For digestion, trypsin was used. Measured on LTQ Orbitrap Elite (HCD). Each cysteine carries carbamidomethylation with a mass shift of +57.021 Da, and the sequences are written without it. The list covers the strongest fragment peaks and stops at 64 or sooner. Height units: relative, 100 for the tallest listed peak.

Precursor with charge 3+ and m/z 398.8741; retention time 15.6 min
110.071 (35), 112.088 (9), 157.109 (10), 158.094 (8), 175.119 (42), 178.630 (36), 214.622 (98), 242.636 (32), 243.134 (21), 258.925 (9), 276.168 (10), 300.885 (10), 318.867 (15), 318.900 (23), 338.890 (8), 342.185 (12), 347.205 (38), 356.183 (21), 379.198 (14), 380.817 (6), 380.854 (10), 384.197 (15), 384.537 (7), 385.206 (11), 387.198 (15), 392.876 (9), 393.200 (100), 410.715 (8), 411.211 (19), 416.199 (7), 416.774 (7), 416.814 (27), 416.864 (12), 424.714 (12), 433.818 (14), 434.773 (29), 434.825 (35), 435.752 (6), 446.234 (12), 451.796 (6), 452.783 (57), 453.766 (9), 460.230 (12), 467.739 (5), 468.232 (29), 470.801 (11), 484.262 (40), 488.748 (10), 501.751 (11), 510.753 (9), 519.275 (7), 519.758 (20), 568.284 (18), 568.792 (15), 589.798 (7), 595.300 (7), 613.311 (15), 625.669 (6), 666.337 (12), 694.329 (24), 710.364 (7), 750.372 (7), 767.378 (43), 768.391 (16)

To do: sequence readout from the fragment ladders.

The precursor ion (m/z 398.8741, charge 3+) has a neutral mass of 1193.600 Da.

For the y series, read from the C-terminus and start from water plus a proton (19.018):
y1 175.119: +156.101 = R
y2 276.168: +101.049 = T
y3 347.205: +71.037 = A
y4 484.262: +137.057 = H
y5 613.311: +129.049 = E
y6 710.364: +97.053 = P
y7 767.378: +57.014 = G
Mass difference, last y ion to MH+: 427.23 = a gap, not read here

These singly charged ions give only part of the sequence: [427.23]GPEHATR.

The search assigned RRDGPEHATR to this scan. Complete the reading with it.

RRD weighs 427.229, for the gap of 427.23.
The whole peptide comes to 1193.601 Da, against 1193.600 measured.

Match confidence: confident
Peaks accounted for:
110.071 Imm-H
112.088 Imm-R-NH3
157.109 b2(2+)
158.094 y1-NH3
175.119 y1
214.622 b3(2+)
242.636 y4(2+)
243.134 b4(2+)
276.168 y2
347.205 y3
356.183 b6(2+)
384.197 y7(2+)
392.876 prec-H2O(3+)
393.200 prec-NH3(3+)
411.211 b3-NH3
416.199 b7-NH3(2+)
424.714 b7(2+)
460.230 b8(2+)
468.232 b4-NH3
484.262 y4
501.751 b9-H2O(2+)
510.753 b9(2+)
519.758 y9(2+)
595.300 y5-H2O
613.311 y5
694.329 b6-NH3
710.364 y6
767.378 y7